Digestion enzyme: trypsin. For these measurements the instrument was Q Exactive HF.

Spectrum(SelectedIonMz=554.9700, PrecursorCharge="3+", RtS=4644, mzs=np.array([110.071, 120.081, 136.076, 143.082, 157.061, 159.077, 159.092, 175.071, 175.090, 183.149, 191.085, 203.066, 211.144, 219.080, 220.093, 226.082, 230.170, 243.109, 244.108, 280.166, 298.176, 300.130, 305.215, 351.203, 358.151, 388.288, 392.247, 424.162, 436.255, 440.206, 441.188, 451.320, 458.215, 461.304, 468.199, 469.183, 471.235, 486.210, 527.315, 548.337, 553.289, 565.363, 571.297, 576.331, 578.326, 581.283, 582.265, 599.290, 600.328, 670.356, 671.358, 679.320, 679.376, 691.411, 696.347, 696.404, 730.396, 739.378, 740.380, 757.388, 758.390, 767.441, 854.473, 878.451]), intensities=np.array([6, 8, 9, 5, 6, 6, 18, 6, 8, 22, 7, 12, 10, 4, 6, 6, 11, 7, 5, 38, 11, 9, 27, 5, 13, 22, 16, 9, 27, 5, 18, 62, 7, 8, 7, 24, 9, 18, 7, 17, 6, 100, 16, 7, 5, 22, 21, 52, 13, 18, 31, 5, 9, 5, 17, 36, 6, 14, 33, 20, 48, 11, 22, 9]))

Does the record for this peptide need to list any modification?
Yes. Mods: a TMTpro tag on K12.

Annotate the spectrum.
451.320 y1 +K(+304.21) | 565.363 y2 +N | 696.404 y3 +M | 767.441 y4 +A | 854.473 y5 +S | 243.109 b2 +QN | 300.130 b3 +G | 486.210 b4 +W | 599.290 b5 +L | 696.347 b6 +P | 548.337 y2-NH3 | 679.376 y3-NH3 | 226.082 b2-NH3 | 468.199 b4-H2O | 469.183 b4-NH3 | 581.283 b5-H2O | 582.265 b5-NH3 | 679.320 b6-NH3 | 878.451 b8-H2O | 458.215 a4 | 571.297 a5 | 159.077 internal-SA | 183.149 internal-LP-CO | 211.144 internal-LP | 244.108 internal-GW | 280.166 internal-PIS-H2O | 298.176 internal-PIS | 358.151 internal-NGW | 471.235 internal-NGWL | 159.092 imm. W | 305.215 whole tag

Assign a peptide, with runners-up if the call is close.
QNGWLPISAMNK(+304.21)
Probability: 99%

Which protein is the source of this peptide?
NADH dehydrogenase [ubiquinone] flavoprotein 2, mitochondrial (Ndufv2, P19234), residues 88 to 99.